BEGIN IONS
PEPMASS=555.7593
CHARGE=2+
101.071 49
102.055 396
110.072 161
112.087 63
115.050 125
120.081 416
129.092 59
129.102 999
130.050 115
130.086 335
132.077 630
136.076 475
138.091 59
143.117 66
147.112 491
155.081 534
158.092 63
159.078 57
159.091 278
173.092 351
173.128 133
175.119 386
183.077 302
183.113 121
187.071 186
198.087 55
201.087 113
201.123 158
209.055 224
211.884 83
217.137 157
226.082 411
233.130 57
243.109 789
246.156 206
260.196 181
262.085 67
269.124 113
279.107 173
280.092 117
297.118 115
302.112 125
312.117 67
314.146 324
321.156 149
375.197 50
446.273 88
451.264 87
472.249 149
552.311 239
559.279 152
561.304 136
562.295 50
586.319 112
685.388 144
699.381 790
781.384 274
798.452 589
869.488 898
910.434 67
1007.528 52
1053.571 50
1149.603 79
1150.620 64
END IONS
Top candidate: EAEGYDWIK [near certain]
Formula: C51H71N11O17
Calculated monoisotopic mass: 1109.5029 Da
Bond coverage: 6 of 8
Source protein: Vegetative protein 296 (sufC, P80866)
Observed mass: 1109.504 Da
Cleavage: one end was not made by the enzyme
Assignments: a1 (102.06), y1-H2O (129.10), y1-NH3 (130.09), immonium Y (136.08), y1 (147.11), immonium W (159.09), a2 (173.09), b2-H2O (183.08), b2 (201.09), y2 (260.20), b3-H2O (312.12), y3 (446.27), y4 (561.30), y6 (781.38), y7 (910.43)

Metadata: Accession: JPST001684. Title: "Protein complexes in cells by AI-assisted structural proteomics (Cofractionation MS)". The sample originates from Bacillus subtilis subsp. subtilis str. 168. Conditions of this sample: strain: 168. The sample was digested using trypsin. Spectrometer: Q Exactive.